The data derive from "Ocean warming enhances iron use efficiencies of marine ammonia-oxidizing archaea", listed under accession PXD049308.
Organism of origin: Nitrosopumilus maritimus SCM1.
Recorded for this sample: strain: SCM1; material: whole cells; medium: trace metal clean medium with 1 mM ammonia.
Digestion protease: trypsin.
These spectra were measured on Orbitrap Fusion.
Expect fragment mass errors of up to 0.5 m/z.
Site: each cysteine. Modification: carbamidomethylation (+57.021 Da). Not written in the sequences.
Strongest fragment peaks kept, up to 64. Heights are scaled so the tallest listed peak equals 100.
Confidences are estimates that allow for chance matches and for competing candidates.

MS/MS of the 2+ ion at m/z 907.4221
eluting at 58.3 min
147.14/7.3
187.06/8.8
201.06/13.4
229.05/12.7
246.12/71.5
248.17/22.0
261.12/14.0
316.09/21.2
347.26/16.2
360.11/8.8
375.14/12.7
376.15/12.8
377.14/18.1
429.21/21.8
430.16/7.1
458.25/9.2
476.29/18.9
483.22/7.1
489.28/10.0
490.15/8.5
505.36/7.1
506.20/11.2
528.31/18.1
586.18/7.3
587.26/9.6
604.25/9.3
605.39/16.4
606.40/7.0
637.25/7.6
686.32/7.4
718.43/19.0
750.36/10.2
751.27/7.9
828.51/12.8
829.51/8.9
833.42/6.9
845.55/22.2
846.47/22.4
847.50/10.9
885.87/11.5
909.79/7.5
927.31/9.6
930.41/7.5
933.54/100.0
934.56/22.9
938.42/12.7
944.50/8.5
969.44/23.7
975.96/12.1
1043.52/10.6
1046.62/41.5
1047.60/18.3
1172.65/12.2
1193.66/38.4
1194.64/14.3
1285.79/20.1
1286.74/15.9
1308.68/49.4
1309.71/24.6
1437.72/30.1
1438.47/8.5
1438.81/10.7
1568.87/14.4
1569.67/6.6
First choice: MNMEDFLSQLEEVTK (99%)
PTMs: none | Mass error: +1.2 ppm | Share of listed intensity explained: 63% | Backbone bonds with an ion: 13 of 14 | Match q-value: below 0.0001 | Source protein: Signal recognition particle 54 kDa protein (srp54, A9A214) | Protein's organism: Nitrosopumilus maritimus | Neutral mass: 1812.830 Da | Residues whose order the peaks leave open: M1-N2
Peak assignments: 933.54: y(8); 246.12: b(2); 1308.68: y(11); 1046.62: y(9); 1193.66: y(10); 1437.72: y(12); 1309.71: y(11) 13C; 934.56: y(8) 13C; 846.47: y(7); 248.17: y(2); 718.43: y(6); 476.29: y(4); 1047.60: y(9) 13C; 377.14: b(3); 605.39: y(5); 347.26: y(3); 1568.87: y(13); 1194.64: y(10) 13C; 828.51: y(7)-H2O; 229.05: b(2)-NH3; 506.20: b(4); 847.50: y(7) 13C; 750.36: b(6)-H2O; 489.28: b(4)-NH3; 587.26: y(5)-H2O; 604.25: b(5)-NH3; 458.25: y(4)-H2O or y(8)-H2O++; 360.11: b(3)-NH3; 147.14: y(1); 606.40: y(5) 13C